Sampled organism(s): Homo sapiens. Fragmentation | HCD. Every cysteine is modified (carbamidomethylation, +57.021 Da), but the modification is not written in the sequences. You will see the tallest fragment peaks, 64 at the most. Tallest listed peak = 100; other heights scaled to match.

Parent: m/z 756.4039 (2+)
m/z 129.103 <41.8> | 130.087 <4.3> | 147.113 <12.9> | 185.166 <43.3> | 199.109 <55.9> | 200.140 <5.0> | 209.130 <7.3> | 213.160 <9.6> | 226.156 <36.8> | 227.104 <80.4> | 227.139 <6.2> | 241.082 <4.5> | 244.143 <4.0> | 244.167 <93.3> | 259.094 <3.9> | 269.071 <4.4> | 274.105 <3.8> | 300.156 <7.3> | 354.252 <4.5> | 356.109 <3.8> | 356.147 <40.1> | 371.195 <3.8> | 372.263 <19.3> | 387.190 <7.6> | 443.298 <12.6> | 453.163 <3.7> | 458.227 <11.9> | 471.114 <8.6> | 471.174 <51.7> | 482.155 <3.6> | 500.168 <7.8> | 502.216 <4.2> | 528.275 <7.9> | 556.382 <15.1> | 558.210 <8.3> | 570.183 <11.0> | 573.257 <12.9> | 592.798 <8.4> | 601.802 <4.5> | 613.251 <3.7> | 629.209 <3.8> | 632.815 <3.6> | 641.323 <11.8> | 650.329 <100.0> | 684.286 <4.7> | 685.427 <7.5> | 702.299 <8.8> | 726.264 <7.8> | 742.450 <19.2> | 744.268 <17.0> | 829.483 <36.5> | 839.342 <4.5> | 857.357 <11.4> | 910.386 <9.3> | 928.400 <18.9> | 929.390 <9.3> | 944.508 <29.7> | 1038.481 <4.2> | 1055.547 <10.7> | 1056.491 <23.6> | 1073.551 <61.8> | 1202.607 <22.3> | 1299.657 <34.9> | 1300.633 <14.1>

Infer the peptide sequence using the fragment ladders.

Precursor: m/z 756.4039; charge: 2+; neutral mass: 1510.793 Da.

y ions: C-terminus first, starting mass water plus a proton (19.018):
y1 147.113: +128.095 = K
y2 244.167: +97.054 = P
y3 372.263: +128.096 = K
y4 443.298: +71.035 = A
y5 556.382: +113.084 = L/I
y6 685.427: +129.045 = E
y7 742.450: +57.023 = G
y8 829.483: +87.033 = S
y9 944.508: +115.025 = D
y10 1073.551: +129.043 = E
y11 1202.607: +129.056 = E
y12 1299.657: +97.050 = P
End of the y ladder to MH+: 212.14 = perhaps L/I + V (order unknown)

These singly charged ions give only part of the sequence: <212.14>PEEDSGELAKPK. Mass does not tell L from I, so L stands for either.

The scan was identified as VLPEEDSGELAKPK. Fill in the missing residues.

212.14 = VL (calculated 212.152)
Peptide mass: 1510.788 Da (calculated).

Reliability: 0.99
Assignments: y1 +K (147.11), y2 +P (244.17), y3 +K (372.26), y4 +A (443.30), y5 +L (556.38), y6 +E (685.43), y7 +G (742.45), y8 +S (829.48), y9 +D (944.51), y10 +E (1073.55), y11 +E (1202.61), y11^2 (601.80), y12 +P (1299.66), y12^2 (650.33), b2 +VL (213.16), y1-18 (129.10), y1-17 (130.09), y2-18 (226.16), y2-17 (227.14), y3-18 (354.25), y10-18 (1055.55), y10-18^2 (528.28), y11-18^2 (592.80), y12-18^2 (641.32), a2 (185.17), int PE-28 (199.11), int AK (200.14), int PE (227.10), int EE-18 (241.08), int EE (259.09), int SGE (274.11), int GEL (300.16), int PEE (356.15), int GELA (371.20), int SGEL (387.19), int PEED (471.17), int PEEDS (558.21)